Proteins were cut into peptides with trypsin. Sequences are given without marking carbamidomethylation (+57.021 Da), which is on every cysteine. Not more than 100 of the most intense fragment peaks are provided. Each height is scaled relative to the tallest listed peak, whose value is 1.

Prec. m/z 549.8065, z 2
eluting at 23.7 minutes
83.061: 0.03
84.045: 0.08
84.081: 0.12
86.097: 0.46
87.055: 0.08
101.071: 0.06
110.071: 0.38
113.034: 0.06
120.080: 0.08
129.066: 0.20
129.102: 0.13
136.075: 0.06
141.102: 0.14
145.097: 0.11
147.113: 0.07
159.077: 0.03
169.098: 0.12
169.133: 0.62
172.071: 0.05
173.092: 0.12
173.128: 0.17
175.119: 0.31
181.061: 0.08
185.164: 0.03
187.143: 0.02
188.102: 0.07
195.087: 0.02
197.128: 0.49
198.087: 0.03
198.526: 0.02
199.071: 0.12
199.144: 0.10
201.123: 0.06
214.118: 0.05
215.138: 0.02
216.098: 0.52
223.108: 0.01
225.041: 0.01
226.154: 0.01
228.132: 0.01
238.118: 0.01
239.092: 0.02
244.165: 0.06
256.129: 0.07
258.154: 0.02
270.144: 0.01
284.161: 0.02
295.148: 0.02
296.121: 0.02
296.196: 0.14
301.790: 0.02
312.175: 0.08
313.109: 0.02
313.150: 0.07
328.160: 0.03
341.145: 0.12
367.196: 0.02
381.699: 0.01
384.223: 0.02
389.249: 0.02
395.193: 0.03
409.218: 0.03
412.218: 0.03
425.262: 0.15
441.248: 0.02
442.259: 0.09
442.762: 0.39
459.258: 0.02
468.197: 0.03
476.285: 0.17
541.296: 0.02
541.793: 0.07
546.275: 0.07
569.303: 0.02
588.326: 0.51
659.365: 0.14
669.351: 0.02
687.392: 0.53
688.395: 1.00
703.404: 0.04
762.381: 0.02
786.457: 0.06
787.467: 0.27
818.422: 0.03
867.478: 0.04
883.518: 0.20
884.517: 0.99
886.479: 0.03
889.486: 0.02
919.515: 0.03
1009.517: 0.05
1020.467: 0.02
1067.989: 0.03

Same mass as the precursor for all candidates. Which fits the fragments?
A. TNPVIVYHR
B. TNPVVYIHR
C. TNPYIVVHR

Answer: B, TNPVVYIHR. Matched b and y ions per candidate: 9 for A, 11 for B and 7 for C.

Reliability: 99%
Matched peaks: 86.097 = immonium L/I, 87.055 = immonium N, 110.071 = immonium H, 136.075 = immonium Y, 175.119 = y1+, 188.102 = a2+, 198.087 = b2-H2O+, 199.071 = b2-NH3+, 216.098 = b2+, 295.148 = y2-NH3+, 296.121 = b3-NH3+, 296.196 = internal PVV, 312.175 = y2+, 313.150 = b3+, 384.223 = a4+, 395.193 = b4-NH3+, 412.218 = b4+, 425.262 = y3+, 442.259 = y7++, 459.258 = internal PVVY, 541.296 = precursor-NH3++, 588.326 = y4+, 687.392 = y5+, 786.457 = y6+, 883.518 = y7+
Probably co-isolated: VNNIIHSFR, charge 2, m/z 550.30; its peaks: 214.118 = b2+, 328.160 = b3+, 409.218 = y3+, 441.248 = b4+, 546.275 = y4+, 659.365 = y5+